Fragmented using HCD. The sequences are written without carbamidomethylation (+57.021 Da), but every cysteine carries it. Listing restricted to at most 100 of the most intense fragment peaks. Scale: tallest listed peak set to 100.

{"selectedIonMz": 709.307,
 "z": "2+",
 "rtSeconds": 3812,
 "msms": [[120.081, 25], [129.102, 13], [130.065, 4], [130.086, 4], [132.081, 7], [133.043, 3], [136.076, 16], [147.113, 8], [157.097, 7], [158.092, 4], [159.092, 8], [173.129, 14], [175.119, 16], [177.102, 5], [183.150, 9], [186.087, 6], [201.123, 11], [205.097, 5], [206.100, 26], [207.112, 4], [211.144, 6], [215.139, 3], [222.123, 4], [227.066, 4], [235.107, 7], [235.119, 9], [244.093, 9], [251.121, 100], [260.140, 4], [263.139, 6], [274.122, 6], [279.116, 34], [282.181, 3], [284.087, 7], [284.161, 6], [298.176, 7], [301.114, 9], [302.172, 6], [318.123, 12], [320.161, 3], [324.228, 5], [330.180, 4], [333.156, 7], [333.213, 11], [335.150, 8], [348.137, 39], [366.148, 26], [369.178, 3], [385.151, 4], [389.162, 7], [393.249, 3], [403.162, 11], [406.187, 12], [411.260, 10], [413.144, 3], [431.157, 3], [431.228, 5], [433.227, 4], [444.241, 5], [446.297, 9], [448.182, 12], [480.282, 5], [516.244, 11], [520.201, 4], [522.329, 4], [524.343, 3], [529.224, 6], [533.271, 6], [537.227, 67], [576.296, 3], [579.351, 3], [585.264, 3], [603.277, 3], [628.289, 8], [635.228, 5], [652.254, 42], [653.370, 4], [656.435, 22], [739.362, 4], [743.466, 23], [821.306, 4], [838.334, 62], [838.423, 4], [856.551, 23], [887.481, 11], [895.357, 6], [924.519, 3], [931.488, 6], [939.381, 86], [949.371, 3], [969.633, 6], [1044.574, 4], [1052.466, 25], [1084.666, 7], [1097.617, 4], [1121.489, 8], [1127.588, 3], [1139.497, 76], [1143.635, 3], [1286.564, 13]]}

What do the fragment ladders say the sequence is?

The precursor is at m/z 709.307, its charge is 2+, and its neutral mass is 1416.599 Da.

y series, C-terminal residue first, counted from water plus a proton (19.018):
y1 175.119: +156.101 = R
y2 335.150: +160.031 = C(+57.02)
y3 406.187: +71.037 = A
y4 537.227: +131.040 = M
y5 652.254: +115.027 = D
y6 838.334: +186.080 = W
y7 939.381: +101.047 = T
y8 1052.466: +113.085 = L/I
y9 1139.497: +87.031 = S
y10 1286.564: +147.067 = F
Between the last y ion and the whole peptide (MH+): 131.04 = M

b ions in order from the N-terminus, measured from a proton (1.007):
b2 279.116: +278.109 = a gap, perhaps D + Y, or F + M
b3 366.148: +87.032 = S

The matched peptide is MFSLTWDMACR, calculated mass 1416.599 Da. These steps cannot tell L from I.

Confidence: very high, 99%
Marked peaks: 175.119 (y1); 335.150 (y2); 406.187 (y3); 537.227 (y4); 652.254 (y5); 838.334 (y6); 939.381 (y7); 1052.466 (y8); 1139.497 (y9); 1286.564 (y10); 279.116 (b2); 366.148 (b3); 158.092 (y1-17); 318.123 (y2-17); 389.162 (y3-17); 520.201 (y4-17); 635.228 (y5-17); 821.306 (y6-17); 1121.489 (y9-18); 348.137 (b3-18); 251.121 (a2); 173.129 (int(SL-28)); 201.123 (int(SL)); 207.112 (int(FS-28)); 215.139 (int(LT)); 235.107 (int(FS)); 284.161 (int(SLT-18)); 302.172 (int(SLT)); 385.151 (int(TWD-18)); 403.162 (int(TWD)); 516.244 (int(LTWD)); 120.081 (immonium F); 133.043 (immonium C(cam)); 159.092 (immonium W)